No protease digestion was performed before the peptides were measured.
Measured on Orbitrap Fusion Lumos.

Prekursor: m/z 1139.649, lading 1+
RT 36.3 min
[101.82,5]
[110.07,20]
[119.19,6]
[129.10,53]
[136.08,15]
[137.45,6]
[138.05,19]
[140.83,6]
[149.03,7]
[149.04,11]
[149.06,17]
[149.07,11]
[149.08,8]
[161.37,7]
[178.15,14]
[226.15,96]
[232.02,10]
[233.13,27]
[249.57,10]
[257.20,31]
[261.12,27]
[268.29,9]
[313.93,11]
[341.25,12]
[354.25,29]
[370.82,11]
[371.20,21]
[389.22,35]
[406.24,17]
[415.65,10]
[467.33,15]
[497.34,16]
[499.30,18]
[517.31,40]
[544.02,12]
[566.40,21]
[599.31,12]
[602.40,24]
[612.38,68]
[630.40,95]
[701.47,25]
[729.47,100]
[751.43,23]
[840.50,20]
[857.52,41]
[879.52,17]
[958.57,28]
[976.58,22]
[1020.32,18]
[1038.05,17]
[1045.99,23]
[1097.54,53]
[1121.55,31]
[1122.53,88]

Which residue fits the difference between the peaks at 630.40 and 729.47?
Spacing 99.07 -> valine (V), residue mass 99.07.

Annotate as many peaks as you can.
- 751.43: y(6)
- 879.52: y(7) +K
- 976.58: y(8) +P
- 261.12: b(2) +YP
- 389.22: b(3) +K
- 517.31: b(4) +K
- 630.40: b(5) +L
- 729.47: b(6) +V
- 857.52: b(7) +Q
- 958.57: b(8) +T
- 499.30: b(4)-H2O
- 612.38: b(5)-H2O
- 840.50: b(7)-NH3
- 233.13: a(2)
- 602.40: a(5)
- 701.47: a(6)
- 226.15: internal-PK
- 257.20: internal-KK
- 341.25: internal-KLV
- 354.25: internal-PKK
- 467.33: internal-PKKL
- 566.40: internal-PKKLV
- 136.08: imm. Y

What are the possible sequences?
- YPKKLVQTY - very high

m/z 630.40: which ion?
The peak at m/z 630.40 is b(5): the first 5 residues (YPKKL), charge 1+.

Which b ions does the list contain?
b2, b3, b4, b5, b6, b7 and b8.